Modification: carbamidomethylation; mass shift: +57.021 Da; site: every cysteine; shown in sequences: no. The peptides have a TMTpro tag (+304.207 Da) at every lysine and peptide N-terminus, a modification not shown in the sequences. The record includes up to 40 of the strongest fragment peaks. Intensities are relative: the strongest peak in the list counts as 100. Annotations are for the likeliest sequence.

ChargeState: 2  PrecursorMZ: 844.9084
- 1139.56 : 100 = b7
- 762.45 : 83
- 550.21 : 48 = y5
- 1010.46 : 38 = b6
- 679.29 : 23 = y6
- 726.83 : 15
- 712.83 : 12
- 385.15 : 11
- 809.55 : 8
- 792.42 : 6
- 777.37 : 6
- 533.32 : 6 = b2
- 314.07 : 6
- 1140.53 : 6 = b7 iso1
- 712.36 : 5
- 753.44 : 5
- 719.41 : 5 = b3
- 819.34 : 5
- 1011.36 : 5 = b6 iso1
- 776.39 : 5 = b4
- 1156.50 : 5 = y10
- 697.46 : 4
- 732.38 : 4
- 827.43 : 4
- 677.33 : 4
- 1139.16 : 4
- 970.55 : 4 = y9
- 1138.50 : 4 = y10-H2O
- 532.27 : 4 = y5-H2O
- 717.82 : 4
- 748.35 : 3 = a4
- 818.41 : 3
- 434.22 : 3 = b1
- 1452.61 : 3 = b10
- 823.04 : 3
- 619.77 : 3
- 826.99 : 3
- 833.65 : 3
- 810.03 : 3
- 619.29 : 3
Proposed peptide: EVWGAYEPTDAF
Match confidence: 99%
Bond coverage: 7 of 11; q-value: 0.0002; Organism: Streptomyces formicae; Measured neutral mass: 1687.802 Da; Order taken from the database: A5-Y6, P8-D10, A11-F12

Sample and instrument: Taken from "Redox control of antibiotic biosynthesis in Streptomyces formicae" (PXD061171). Sample source (organism): Streptomyces formicae. Recorded for this sample: material: whole-cell biomass; medium: SFM agar; time: 5 days growth. The proteins underwent trypsin digestion. Which instrument and fragmentation? Orbitrap Eclipse and CID. Fragments were measured at unit resolution, so match them within 0.5 m/z.